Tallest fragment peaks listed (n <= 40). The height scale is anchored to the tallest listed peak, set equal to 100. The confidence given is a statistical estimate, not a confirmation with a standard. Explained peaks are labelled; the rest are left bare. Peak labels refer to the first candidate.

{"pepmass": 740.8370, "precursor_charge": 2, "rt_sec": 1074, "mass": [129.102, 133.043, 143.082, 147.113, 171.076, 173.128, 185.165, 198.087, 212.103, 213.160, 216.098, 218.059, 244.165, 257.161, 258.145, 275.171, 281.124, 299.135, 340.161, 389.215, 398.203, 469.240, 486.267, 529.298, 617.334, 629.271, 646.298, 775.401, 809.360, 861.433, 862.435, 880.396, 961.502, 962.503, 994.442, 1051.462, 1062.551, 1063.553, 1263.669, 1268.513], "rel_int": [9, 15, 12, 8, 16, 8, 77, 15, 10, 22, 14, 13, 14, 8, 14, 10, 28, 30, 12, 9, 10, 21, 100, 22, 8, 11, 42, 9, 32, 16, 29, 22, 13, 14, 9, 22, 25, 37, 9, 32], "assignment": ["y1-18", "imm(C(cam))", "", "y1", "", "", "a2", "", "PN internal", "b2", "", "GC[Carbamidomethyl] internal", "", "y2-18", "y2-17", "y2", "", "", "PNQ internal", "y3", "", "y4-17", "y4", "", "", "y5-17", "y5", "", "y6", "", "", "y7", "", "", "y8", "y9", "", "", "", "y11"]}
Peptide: LVGC[Carbamidomethyl]GNAYC[Carbamidomethyl]PNQK
Reliability: almost certain, 99%
Next best: none close
Modified residues: carbamidomethylation on C4 and carbamidomethylation on C9
Elemental formula: C61H97N19O20S2
Calculated monoisotopic mass: 1479.6599 Da
Precursor error: -0.3 ppm
Explained intensity: 60%
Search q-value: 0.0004
Protein match: Cysteine-rich secretory protein 3 (CRISP3, P54108)
Residues: 149-161
Measured neutral mass: 1479.659 Da
Cleavage: one end was not made by the enzyme

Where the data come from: The biological material was derived from Homo sapiens. The study asks whether elexacaftor/tezacaftor/ivacaftor (ETI) modulator therapy shifts the cystic fibrosis sputum proteome toward health. Sputum from people with cystic fibrosis was sampled before and after starting ETI and compared with sputum from healthy volunteers and with repeat samples from patients not eligible for ETI, using label-free proteomics. Sample conditions: material: sputum. Enzyme: trypsin. Run on Q Exactive HF.